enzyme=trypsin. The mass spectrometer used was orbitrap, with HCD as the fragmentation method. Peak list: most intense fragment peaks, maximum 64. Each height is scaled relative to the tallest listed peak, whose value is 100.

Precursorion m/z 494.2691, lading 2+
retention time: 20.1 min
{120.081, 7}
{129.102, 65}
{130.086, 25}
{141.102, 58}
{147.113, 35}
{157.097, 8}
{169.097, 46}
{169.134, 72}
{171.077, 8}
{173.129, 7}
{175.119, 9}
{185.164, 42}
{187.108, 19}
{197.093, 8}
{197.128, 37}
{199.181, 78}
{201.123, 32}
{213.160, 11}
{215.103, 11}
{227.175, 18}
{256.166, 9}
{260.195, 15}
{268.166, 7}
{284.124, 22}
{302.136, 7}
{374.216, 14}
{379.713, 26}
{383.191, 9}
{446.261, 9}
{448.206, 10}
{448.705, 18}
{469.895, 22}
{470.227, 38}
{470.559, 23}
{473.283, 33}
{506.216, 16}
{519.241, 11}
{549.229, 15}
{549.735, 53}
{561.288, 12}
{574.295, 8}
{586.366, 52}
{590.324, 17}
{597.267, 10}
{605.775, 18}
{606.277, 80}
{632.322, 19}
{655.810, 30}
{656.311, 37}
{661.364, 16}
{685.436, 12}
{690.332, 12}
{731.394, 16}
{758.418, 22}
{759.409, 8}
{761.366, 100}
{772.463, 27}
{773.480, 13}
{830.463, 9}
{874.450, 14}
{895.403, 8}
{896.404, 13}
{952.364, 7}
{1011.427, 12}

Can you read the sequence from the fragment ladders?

Neutral mass 986.524 Da (precursor m/z 494.2691, 2+).

Here is the y series, read from the C-terminus and starting from water plus a proton (19.018):
y1 147.113: +128.095 = K
y2 260.195: +113.082 = L/I
y? 446.261: +186.066 = tentatively W, or A + D, or E + G, order unknown
y? 561.288: +115.027 = D
y? 690.332: +129.044 = E
y? 761.366: +71.034 = A
y? 874.450: +113.084 = L/I
Spacing between the final y ion and MH+: 113.08 = L/I

Sequence with mass gaps: LLAED{186.066}LK. Leu and Ile weigh the same, so both are written L.

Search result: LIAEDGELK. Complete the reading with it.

- GE: calculated 186.064, observed 186.066
The whole peptide comes to 986.528 Da, against 986.524 measured.

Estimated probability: 0.99
Marked peaks: y7 at 761.366, a2 at 199.181, y1-H2O at 129.102, y1 at 147.113, y1-NH3 at 130.086, b2 at 227.175, y2 at 260.195, y8 at 874.450, y6 at 690.332, y5 at 561.288, y4 at 446.261